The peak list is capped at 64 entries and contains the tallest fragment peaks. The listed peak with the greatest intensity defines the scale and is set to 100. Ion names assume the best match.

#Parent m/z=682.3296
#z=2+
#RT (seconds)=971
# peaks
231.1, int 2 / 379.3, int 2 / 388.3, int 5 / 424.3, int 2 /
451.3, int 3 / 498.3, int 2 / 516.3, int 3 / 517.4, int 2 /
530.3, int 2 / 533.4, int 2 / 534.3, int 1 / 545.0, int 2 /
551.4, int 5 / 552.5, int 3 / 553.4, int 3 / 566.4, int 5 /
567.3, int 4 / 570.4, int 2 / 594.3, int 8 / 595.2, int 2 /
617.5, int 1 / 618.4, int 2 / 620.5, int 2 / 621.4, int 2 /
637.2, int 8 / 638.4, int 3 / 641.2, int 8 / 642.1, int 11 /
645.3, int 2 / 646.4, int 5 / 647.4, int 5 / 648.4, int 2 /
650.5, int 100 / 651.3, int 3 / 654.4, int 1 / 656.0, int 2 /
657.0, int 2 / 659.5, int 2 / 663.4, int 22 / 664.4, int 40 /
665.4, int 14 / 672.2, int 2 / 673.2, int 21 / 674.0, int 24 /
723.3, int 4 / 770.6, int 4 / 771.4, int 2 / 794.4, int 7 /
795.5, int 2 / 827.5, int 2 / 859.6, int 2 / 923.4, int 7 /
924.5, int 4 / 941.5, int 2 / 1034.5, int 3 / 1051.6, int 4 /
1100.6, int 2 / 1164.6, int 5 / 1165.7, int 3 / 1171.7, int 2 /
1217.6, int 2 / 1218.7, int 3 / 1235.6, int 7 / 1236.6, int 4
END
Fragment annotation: 594.3 = y5 | 723.3 = y6 +E | 794.4 = y7 +A | 1051.6 = y9 +QE | 1164.6 = y10 +L | 1235.6 = y11 +A | 618.4 = y11^2 | 570.4 = b5 | 641.2 = b6 +A | 770.6 = b7 +E | 827.5 = b8 +G | 941.5 = b9 +N | 1034.5 = y9-NH3 | 424.3 = b4-NH3 | 673.2 = precursor-H2O^2 | 595.2 = y5 13C | 771.4 = b7 13C | 795.5 = y7 13C | 1165.7 = y10 13C | 1236.6 = y11 13C
Candidate peptides:
* KALQEAEGNM(ox)EK (confident, 99%)
Formula: C55H94N16O22S
Theoretical neutral mass: 1362.6449 Da
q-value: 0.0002
Protein: Elongation factor Ts (tsf, Q185S9)
Residues: 25-36
Organism: Clostridioides difficile
Measured neutral mass: 1362.645 Da
Order not shown by the fragments: Q4-E5, M10-K12

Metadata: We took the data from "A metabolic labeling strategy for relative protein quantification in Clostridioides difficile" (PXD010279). This one is from Clostridioides difficile 630. Sample details: strain: 630Δerm; material: cells; extract: cytosolic protein fraction; medium: brain heart infusion (BHI) complex medium; time: late exponential phase; internal standard: 15N-labelled cells grown on 15N-CDCM. Digestion of the proteins employed trypsin. Note that the data were acquired on LTQ Orbitrap Velos with CID fragmentation. MS2 resolution: low (0.5 m/z tolerance).